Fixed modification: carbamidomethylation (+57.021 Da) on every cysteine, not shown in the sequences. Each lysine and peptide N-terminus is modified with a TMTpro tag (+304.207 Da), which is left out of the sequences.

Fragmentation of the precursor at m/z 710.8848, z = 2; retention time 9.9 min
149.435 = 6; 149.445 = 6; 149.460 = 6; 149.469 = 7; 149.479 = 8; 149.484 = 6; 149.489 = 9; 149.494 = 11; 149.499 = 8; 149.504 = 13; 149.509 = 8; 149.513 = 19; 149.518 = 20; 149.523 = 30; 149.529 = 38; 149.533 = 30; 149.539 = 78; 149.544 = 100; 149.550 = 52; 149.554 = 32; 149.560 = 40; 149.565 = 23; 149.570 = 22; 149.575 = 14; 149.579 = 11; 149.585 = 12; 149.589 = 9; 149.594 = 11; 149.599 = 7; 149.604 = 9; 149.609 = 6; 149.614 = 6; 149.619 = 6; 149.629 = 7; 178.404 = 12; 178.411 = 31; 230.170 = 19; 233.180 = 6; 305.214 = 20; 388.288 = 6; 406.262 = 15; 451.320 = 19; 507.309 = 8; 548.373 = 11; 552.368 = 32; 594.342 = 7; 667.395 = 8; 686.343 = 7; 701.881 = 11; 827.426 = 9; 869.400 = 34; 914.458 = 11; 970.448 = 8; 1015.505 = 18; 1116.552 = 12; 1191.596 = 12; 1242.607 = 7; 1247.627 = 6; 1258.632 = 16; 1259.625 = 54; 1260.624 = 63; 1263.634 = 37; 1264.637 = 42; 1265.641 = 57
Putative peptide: TTSCDTK
Confidence: strong, 90%
PTMs: only the fixed ones; Error: +1.8 ppm; Share of listed intensity explained: 16%; Cleavages seen: 6 of 6; Taxon: Homo sapiens; Residues whose order the peaks leave open: none
Matched peaks: 305.214 [intact tag], 406.262 [b1], 451.320 [y1], 507.309 [b2], 552.368 [y2], 594.342 [b3], 667.395 [y3], 701.881 [precursor-H2O 2+], 827.426 [y4], 869.400 [b5], 914.458 [y5], 970.448 [b6], 1015.505 [y6]

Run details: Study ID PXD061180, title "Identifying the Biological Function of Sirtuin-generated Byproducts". Taxonomy: Homo sapiens. Sample details: strain: HCT116; material: cell lysate; extract: soluble fraction after 48-58 °C heat gradient; multiplexed treatments: water control, O-acetyl-ADP-ribose, ADP-ribose, nicotinamide, NAD, AMP (1 mM each). The peptides come from proteins digested with trypsin. Tandem mass spectra were obtained on Orbitrap Fusion Lumos by means of HCD fragmentation.